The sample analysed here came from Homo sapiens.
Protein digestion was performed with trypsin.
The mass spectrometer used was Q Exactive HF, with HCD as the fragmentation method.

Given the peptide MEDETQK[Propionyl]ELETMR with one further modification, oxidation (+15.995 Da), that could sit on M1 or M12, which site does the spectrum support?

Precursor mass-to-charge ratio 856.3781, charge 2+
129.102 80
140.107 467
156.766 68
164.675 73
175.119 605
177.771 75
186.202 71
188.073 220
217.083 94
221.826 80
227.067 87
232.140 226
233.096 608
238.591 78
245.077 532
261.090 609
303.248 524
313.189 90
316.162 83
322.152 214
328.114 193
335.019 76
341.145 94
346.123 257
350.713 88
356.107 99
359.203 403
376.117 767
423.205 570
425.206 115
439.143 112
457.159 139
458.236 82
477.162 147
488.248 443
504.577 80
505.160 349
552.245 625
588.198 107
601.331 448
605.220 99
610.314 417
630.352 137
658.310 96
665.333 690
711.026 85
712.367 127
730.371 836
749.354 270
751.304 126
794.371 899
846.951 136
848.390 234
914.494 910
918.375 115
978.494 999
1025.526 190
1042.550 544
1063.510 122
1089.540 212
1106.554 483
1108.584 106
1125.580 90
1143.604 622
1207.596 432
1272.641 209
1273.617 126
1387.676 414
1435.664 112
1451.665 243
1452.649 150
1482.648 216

Modification site M12, peptide MEDETQK[Propionyl]ELETM[Oxidation]R. The site that agrees with b3 at 376.117, y6 at 794.371 and y7 at 978.494 is M12 and not M1.

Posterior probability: 90%
Peak annotations: y1 = 175.119; internal ED-CO = 217.083; internal ED-H2O = 227.067; a2 = 233.096; internal ED = 245.077; b2 = 261.090; internal QK[Propionyl] = 313.189; y2 = 322.152; internal DET-H2O = 328.114; internal DET = 346.123; y3-CH4SO = 359.203; b3 = 376.117; y3 = 423.205; a4 = 477.162; y4-CH4SO = 488.248; b4 = 505.160; y4 = 552.245; b5-H2O = 588.198; y5-CH4SO = 601.331; y5 = 665.333; y6-CH4SO = 730.371; y6 = 794.371; y7-CH4SO = 914.494; y7 = 978.494; y8-CH4SO = 1042.550; y8 = 1106.554; y9-CH4SO = 1143.604; y9 = 1207.596; y10-CH4SO = 1272.641; y11-CH4SO = 1387.676; y11 = 1451.665